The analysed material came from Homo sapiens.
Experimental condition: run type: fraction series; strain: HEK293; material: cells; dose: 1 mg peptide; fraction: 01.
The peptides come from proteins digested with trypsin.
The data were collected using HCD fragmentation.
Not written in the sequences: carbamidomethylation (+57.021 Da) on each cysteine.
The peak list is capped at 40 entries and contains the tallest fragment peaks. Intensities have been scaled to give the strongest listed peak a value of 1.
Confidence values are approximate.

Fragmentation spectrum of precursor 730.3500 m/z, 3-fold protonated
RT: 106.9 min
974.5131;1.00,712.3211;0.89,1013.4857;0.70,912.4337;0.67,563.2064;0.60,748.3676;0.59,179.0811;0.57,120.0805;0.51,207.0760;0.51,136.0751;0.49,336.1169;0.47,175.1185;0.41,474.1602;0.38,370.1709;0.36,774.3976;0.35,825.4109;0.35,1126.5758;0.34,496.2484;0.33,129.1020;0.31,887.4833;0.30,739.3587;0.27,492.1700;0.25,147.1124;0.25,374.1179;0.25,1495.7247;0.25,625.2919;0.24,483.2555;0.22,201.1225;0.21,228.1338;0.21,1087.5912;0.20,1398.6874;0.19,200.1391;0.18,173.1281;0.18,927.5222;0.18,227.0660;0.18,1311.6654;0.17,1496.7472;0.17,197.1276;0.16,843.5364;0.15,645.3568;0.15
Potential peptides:
* (carb)-YESSALPSGQLTSLSEYASR 99%
Modifications: carbamylation on the N-terminus; Error: -0.1 ppm; Bonds covered: 13 of 19; Source protein: Heat shock protein 75 kDa, mitochondrial (TRAP1, Q12931); Residues: 470-489; Taxon: Homo sapiens; Residues the ladder does not order: S3-L6, G9-Q10, Y17-S19
Peak identities:
ion	m/z
immonium Y	136.08
internal SL-28	173.13
y1	175.12
a1	179.08
internal SL	201.12
b1	207.08
b2	336.12
internal PSGQ	370.17
internal PSGQL	483.26
b4-18	492.17
y4	496.25
b5-18	563.21
y5	625.29
y6	712.32
y14-18^2	739.36
y14^2	748.37
y7	825.41
y8	912.43
y9	1013.49
y10	1126.58
y12	1311.67
y13	1398.69
y14	1495.72